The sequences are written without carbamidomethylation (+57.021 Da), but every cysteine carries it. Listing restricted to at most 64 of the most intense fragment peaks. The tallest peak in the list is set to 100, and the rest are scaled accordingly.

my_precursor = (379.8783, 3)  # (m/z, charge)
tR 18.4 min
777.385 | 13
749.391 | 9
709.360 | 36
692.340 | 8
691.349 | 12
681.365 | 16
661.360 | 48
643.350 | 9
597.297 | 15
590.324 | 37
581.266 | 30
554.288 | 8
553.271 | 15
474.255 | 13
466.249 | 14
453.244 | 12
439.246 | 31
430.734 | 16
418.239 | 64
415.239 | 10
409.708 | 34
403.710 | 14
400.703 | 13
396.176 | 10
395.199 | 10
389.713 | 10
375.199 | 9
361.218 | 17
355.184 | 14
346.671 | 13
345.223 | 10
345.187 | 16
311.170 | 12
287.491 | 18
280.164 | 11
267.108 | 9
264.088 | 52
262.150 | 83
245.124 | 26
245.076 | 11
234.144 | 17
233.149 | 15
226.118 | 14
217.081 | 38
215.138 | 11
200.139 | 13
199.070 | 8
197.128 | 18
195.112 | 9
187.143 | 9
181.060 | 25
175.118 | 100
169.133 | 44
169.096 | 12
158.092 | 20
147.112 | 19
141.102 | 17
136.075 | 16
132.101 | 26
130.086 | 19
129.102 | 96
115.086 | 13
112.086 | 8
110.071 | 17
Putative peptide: KGEKEHPVTL 90%
Molecular formula: C50H84N14O16 | Calculated monoisotopic mass: 1136.6190 Da | Mass error: -5.2 ppm | Bonds covered: 4 of 9 | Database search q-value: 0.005 | Measured neutral mass: 1136.613 Da
Marked peaks:
777.385 | 13 [?]
749.391 | 9 [?]
709.360 | 36 [b_6]
692.340 | 8 [b_6-17]
691.349 | 12 [b_6-18]
681.365 | 16 [a_6]
661.360 | 48 [?]
643.350 | 9 [?]
597.297 | 15 [?]
590.324 | 37 [?]
581.266 | 30 [?]
554.288 | 8 [b_5-18]
553.271 | 15 [?]
474.255 | 13 [?]
466.249 | 14 [?]
453.244 | 12 [b_8^2]
439.246 | 31 [?]
430.734 | 16 [?]
418.239 | 64 [?]
415.239 | 10 [?]
409.708 | 34 [?]
403.710 | 14 [b_7^2]
400.703 | 13 [?]
396.176 | 10 [?]
395.199 | 10 [b_7-17^2]
389.713 | 10 [?]
375.199 | 9 [?]
361.218 | 17 [?]
355.184 | 14 [b_6^2]
346.671 | 13 [b_6-17^2]
345.223 | 10 [?]
345.187 | 16 [?]
311.170 | 12 [?]
287.491 | 18 [?]
280.164 | 11 [?]
267.108 | 9 [?]
264.088 | 52 [?]
262.150 | 83 [?]
245.124 | 26 [?]
245.076 | 11 [?]
234.144 | 17 [?]
233.149 | 15 [y_2]
226.118 | 14 [?]
217.081 | 38 [?]
215.138 | 11 [y_2-18]
200.139 | 13 [?]
199.070 | 8 [?]
197.128 | 18 [?]
195.112 | 9 [?]
187.143 | 9 [?]
181.060 | 25 [?]
175.118 | 100 [?]
169.133 | 44 [?]
169.096 | 12 [b_2-17]
158.092 | 20 [?]
147.112 | 19 [?]
141.102 | 17 [?]
136.075 | 16 [?]
132.101 | 26 [y_1]
130.086 | 19 [?]
129.102 | 96 [?]
115.086 | 13 [?]
112.086 | 8 [?]
110.071 | 17 [imm(H)]

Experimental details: The proteins were cleaved with trypsin. Data were collected with HCD fragmentation on Orbitrap Fusion Lumos.